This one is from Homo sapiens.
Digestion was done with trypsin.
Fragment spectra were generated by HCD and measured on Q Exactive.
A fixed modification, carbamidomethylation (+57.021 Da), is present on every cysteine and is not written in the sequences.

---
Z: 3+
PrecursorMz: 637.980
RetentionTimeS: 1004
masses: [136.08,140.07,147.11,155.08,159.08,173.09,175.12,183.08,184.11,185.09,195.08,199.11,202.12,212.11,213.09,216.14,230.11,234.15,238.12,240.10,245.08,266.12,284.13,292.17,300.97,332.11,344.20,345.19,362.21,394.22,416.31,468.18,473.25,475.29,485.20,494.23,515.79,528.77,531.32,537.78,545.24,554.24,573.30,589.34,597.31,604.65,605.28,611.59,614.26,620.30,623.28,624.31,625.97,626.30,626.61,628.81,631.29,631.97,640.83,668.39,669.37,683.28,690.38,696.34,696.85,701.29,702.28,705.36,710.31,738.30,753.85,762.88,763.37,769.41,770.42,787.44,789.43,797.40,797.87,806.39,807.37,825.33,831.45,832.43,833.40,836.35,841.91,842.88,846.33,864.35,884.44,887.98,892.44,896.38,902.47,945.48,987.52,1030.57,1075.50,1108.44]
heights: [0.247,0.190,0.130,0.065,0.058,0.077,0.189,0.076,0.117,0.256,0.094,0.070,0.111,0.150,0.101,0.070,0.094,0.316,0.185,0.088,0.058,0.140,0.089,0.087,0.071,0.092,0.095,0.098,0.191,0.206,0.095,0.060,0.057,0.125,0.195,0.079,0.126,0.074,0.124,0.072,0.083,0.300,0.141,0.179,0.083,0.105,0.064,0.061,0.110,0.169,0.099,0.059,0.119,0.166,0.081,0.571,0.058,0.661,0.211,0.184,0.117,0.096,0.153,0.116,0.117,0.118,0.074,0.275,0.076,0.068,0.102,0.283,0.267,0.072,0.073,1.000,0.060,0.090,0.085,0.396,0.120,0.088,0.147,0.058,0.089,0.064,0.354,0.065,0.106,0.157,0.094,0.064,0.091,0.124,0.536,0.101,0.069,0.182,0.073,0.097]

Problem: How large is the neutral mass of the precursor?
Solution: It comes to 1910.918 Da, via (m/z − 1.00728) × 3.

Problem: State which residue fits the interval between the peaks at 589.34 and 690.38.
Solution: It works out to 101.04, which fits threonine (T) (residue mass 101.05).

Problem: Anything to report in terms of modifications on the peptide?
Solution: The answer is no.

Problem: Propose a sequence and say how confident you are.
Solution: QTASDESYKDPTNIQSK [near certain]

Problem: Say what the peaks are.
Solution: [(147.11, "y1"), (234.15, "y2"), (362.21, "y3"), (475.29, "y4"), (589.34, "y5"), (690.38, "y6"), (787.44, "y7"), (394.22, "y7^2"), (902.47, "y8"), (1030.57, "y9"), (515.79, "y9^2"), (597.31, "y10^2"), (640.83, "y11^2"), (705.36, "y12^2"), (762.88, "y13^2"), (806.39, "y14^2"), (841.91, "y15^2"), (892.44, "y16^2"), (230.11, "b2"), (216.14, "y2-H2O"), (344.20, "y3-H2O"), (345.19, "y3-NH3"), (173.09, "y3-NH3^2"), (769.41, "y7-H2O"), (770.42, "y7-NH3"), (884.44, "y8-H2O"), (696.34, "y12-H2O^2"), (696.85, "y12-NH3^2"), (797.40, "y14-H2O^2"), (797.87, "y14-NH3^2"), (833.40, "y15-NH3^2"), (212.11, "b2-H2O"), (213.09, "b2-NH3"), (284.13, "b3-NH3"), (485.20, "b5-H2O"), (614.26, "b6-H2O"), (701.29, "b7-H2O"), (864.35, "b8-H2O"), (1108.44, "b10-NH3"), (554.24, "b10-H2O^2"), (710.31, "b13-H2O^2"), (202.12, "a2"), (631.97, "parent-H2O^3"), (159.08, "internal AS"), (199.11, "internal PT"), (245.08, "internal DE"), (292.17, "internal YK"), (332.11, "internal SDE"), (494.23, "internal SYKD"), (136.08, "Imm-Y")]

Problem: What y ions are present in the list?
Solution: y1, y2, y3, y4, y5, y6, y7, y8, y9, y10, y11, y12, y13, y14, y15 and y16.

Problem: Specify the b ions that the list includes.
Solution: b2.

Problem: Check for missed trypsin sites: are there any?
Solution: The number of missed sites is 1: after K9.